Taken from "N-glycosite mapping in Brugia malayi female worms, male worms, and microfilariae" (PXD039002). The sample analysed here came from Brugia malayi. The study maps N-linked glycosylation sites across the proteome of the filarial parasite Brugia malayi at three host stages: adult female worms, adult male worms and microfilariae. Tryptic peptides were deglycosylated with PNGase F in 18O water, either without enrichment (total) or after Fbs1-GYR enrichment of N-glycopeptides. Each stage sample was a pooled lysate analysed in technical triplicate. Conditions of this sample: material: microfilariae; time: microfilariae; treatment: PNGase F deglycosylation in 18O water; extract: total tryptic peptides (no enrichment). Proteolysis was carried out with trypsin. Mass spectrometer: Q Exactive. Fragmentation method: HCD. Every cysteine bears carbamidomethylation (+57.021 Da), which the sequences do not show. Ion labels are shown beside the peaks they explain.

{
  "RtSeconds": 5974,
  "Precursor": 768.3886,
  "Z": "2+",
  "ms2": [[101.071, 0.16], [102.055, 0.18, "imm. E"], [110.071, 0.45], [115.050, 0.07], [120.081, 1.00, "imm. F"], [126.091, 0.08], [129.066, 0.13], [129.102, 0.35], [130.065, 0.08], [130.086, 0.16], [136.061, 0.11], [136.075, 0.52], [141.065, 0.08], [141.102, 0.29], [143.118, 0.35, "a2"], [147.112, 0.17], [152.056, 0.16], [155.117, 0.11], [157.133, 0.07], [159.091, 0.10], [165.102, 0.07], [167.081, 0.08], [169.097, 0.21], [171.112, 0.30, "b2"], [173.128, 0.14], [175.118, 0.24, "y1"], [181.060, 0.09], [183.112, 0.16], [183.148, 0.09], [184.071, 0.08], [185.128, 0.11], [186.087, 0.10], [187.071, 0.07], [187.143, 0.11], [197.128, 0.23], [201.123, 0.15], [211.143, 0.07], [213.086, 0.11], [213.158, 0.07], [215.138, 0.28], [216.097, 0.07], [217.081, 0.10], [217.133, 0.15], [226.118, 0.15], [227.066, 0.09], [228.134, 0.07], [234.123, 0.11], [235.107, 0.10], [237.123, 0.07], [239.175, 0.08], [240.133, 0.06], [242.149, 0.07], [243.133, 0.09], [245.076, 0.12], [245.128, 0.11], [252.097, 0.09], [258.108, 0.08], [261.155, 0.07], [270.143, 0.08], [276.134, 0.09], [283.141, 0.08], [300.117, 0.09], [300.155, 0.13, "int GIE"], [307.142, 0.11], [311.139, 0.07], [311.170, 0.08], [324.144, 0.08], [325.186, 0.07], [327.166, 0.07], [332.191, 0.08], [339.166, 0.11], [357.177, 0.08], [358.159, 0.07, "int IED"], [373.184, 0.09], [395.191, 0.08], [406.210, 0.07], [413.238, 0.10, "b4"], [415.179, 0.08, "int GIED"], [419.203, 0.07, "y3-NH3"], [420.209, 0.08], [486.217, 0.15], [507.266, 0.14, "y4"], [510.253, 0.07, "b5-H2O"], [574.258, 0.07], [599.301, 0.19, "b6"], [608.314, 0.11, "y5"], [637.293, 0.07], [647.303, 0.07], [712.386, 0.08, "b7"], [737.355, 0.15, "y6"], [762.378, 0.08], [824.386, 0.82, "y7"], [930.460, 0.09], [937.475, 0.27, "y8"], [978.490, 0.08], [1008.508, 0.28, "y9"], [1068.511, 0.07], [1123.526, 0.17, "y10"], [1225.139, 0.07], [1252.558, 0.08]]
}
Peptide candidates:
  IGIEDAISETANFR [near certain]
PTMs: none | Precursor mass error: -0.1 ppm | Intensity explained: 34% | Backbone bonds with an ion: 9 of 13 | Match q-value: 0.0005 | Precursor neutral mass: 1534.763 Da | Residues the ladder does not order: I1-G2, I3-E4, A11-F13